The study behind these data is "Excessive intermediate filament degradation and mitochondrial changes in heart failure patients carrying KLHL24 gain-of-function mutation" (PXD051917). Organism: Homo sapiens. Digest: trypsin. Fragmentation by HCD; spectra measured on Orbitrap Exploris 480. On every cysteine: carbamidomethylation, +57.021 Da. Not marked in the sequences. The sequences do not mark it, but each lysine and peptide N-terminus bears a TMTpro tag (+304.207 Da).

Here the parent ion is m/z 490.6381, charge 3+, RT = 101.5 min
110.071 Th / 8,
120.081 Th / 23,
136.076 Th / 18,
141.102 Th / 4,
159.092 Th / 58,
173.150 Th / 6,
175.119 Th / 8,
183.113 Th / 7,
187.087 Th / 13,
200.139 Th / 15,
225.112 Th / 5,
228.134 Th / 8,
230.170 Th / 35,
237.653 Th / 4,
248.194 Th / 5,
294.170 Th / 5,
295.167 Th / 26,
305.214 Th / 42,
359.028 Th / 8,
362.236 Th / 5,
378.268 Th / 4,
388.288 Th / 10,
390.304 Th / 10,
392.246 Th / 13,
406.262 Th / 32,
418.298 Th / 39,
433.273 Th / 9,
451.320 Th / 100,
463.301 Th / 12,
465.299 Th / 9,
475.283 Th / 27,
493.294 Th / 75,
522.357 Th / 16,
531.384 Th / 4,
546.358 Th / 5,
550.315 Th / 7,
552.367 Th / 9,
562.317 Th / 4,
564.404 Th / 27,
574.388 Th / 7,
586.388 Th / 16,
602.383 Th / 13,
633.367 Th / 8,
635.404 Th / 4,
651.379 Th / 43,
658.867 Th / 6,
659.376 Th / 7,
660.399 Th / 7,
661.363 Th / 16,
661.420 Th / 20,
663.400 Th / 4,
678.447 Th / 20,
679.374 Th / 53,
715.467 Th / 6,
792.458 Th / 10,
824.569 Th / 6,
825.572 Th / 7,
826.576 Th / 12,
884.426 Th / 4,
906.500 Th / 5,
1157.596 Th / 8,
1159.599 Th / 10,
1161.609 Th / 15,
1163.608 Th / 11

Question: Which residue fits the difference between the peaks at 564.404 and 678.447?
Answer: For a gap of 114.043, the match is asparagine (N), with residue mass 114.043.

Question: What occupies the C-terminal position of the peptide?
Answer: Lysine [K].

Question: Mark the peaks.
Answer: 159.092 = Imm-W; 200.139 = internal IN-CO; 228.134 = internal IN; 305.214 = cleaved tag; 378.268 = a1; 406.262 = b1; 451.320 = y1; 465.299 = a2; 475.283 = b2-H2O; 493.294 = b2; 564.404 = y2; 651.379 = a3; 661.363 = b3-H2O; 661.420 = y3-NH3; 678.447 = y3; 679.374 = b3; 792.458 = b4; 906.500 = b5

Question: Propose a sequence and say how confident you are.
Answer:
#1 TSWINLK [0.99]

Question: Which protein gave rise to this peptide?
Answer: Utrophin (UTRN, P46939), residues 2422 to 2428.

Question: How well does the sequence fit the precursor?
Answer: A theoretical m/z of 490.6372 puts the error at +1.7 ppm.